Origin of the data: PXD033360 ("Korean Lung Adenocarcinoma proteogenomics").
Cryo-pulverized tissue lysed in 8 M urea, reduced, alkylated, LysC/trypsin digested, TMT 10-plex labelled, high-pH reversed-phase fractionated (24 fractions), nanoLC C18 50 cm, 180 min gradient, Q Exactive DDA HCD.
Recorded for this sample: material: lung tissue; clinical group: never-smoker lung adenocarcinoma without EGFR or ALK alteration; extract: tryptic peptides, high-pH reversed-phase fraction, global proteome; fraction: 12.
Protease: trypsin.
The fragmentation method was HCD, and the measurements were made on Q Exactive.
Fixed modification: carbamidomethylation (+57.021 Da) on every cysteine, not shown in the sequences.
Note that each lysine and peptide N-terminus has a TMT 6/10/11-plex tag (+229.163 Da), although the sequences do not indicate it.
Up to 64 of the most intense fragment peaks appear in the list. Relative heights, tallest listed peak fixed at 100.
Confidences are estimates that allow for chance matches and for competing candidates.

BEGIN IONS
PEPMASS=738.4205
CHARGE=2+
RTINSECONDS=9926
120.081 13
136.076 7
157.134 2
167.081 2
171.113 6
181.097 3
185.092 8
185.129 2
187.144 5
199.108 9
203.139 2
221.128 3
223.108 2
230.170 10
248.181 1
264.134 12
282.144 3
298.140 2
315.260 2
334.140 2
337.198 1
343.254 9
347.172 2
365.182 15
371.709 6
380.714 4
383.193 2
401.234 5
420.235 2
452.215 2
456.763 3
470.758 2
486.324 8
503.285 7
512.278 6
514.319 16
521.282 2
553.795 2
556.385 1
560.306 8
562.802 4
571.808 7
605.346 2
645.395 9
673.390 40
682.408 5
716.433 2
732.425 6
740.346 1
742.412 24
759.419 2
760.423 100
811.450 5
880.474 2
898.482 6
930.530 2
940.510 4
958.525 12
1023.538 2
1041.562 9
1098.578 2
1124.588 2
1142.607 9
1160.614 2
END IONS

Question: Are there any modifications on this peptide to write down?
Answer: No, there is none to report.

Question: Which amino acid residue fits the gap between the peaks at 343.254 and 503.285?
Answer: The observed gap, 160.031, agrees with the residue mass of cysteine (C) with carbamidomethylation, 160.031.

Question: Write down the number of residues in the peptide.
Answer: 12 amino acid residues.

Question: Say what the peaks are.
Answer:
203.139 y2
343.254 b1
503.285 b2
560.306 b3
673.390 b4
760.423 b5
958.525 b7
1160.614 b9
185.129 y2-H2O
742.412 b5-H2O
940.510 b7-H2O
1041.562 b8-H2O
1142.607 b9-H2O
315.260 a1
645.395 a4
732.425 a5
930.530 a7
167.081 internal SP-H2O
171.113 internal GL
181.097 internal PT-H2O
185.092 internal SP
199.108 internal PT
230.170 whole tag

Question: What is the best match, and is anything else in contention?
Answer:
1. ICGLSPTTTLAI (0.99)